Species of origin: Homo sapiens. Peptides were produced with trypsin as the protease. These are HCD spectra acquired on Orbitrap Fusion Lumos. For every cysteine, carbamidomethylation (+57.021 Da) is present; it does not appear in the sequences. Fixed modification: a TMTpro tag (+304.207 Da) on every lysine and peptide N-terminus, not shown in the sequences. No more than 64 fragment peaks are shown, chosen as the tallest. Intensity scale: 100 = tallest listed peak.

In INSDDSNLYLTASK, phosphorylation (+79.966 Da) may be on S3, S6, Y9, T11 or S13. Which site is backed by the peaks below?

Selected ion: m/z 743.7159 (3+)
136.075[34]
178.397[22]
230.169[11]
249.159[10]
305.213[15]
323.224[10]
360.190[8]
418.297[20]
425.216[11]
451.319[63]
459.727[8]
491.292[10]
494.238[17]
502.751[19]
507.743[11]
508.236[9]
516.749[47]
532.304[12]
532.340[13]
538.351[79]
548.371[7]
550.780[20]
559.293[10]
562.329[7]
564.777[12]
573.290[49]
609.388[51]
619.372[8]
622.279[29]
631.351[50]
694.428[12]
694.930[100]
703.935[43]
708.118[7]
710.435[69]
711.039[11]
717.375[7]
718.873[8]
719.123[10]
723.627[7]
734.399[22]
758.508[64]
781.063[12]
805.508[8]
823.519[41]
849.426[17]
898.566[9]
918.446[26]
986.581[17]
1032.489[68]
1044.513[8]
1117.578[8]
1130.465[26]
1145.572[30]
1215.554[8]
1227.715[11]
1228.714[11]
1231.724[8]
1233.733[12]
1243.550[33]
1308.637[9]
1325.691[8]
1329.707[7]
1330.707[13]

Modification at S6 explains b(3) at 619.372, b(4) at 734.399 and b(5) at 849.426; modification at S3 does not. Compatible with y(6) at 986.581, b(7) at 1130.465 and b(8) at 1243.550: S6. Not compatible: Y9. The modification must be on S6, not on T11, to fit y(4) at 710.435, y(5) at 823.519 and b(8) at 1243.550. The modification is on S6: INSDDS(ph)NLYLTASK.

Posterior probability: 99%
Fragment assignments:
136.075  imm(Y)
305.213  whole tag
418.297  b(1)
451.319  y(1)
532.340  b(2)
538.351  y(2)
609.388  y(3)
619.372  b(3)
710.435  y(4)
717.375  b(4)-NH3
734.399  b(4)
805.508  y(5)-H2O
823.519  y(5)
849.426  b(5)
918.446  b(6)-H3PO4
986.581  y(6)
1032.489  b(7)-H3PO4
1130.465  b(7)
1145.572  b(8)-H3PO4
1215.554  a(8)
1243.550  b(8)
1308.637  b(9)-H3PO4